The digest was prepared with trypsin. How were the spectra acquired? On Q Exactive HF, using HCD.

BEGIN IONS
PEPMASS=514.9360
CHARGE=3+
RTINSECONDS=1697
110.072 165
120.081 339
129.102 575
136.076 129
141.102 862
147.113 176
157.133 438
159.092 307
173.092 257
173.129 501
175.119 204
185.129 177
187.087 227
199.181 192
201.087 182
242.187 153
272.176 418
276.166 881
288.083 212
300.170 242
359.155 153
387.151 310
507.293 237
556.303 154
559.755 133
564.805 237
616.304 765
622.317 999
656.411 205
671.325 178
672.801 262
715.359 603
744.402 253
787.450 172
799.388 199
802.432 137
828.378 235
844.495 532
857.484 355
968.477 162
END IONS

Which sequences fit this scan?
LWDDGVIKPQDTR [99%]

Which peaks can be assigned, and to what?
y11++ 622.317, y2 276.166, y5 616.304, y12++ 715.359, a2 272.176, y7 857.484, internal DDGV 387.151, imm. W 159.092, y6 744.402, b2 300.170, y10++ 564.805, y9++ 507.293, internal DDG 288.083, y1 175.119, internal IK 242.187